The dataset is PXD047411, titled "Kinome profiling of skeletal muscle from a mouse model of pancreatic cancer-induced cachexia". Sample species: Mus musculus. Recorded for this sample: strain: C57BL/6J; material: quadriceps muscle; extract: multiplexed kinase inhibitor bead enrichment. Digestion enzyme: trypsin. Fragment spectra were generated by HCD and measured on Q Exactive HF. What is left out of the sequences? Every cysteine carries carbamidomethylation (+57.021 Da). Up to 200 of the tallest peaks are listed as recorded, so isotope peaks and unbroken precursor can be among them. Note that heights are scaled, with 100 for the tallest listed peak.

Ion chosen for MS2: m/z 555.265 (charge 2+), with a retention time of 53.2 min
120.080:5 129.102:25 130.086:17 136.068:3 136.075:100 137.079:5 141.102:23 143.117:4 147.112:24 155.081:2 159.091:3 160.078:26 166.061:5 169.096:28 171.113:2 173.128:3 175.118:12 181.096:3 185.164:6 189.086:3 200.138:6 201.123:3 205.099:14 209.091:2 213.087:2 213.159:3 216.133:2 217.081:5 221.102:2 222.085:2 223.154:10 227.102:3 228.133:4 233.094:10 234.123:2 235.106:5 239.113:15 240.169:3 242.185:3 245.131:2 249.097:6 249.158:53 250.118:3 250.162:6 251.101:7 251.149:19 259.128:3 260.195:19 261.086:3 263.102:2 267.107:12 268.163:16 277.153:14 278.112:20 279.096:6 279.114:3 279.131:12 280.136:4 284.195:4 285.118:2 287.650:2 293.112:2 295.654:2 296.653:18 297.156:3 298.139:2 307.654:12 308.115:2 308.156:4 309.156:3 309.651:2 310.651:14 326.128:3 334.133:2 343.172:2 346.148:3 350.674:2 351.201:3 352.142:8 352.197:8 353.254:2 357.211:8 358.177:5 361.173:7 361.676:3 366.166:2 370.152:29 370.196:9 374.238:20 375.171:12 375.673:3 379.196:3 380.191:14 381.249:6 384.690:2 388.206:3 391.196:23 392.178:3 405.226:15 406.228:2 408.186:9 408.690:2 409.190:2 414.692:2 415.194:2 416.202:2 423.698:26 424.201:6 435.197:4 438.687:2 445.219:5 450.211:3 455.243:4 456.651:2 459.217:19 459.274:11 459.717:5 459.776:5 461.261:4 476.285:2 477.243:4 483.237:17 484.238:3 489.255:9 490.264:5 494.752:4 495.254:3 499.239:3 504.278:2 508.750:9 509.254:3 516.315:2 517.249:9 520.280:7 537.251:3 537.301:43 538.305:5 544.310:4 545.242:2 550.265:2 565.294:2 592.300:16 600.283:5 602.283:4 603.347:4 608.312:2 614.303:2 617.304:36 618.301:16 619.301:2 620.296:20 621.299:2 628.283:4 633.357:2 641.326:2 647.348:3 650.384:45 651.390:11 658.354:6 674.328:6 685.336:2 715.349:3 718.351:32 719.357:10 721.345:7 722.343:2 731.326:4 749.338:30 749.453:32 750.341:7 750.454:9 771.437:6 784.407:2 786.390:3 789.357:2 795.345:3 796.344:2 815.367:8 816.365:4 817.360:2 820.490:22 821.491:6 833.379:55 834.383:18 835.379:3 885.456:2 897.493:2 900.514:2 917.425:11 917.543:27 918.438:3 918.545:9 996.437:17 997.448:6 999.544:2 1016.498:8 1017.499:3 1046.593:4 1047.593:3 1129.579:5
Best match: LYDTPDMVR
Conf.: near certain, 99%
PTMs: none | Intensity explained: 25% | Precursor neutral mass: 1108.515 Da
Assignments:
136.08: immonium Y
137.08: immonium Y isotope
175.12: y1
249.16: a2
250.16: a2 isotope
277.15: b2
350.67: y6-H2O^2
392.18: b3
405.23: y3
406.23: y3 isotope
408.19: y7-H2O^2
408.69: y7-H2O^2 isotope
409.19: y7-H2O^2 2nd isotope
600.28: y5-NH3
617.30: y5
718.35: y6
719.36: y6 isotope
815.37: y7-H2O
816.37: y7-H2O isotope
833.38: y7
834.38: y7 isotope
835.38: y7 2nd isotope
996.44: y8
997.45: y8 isotope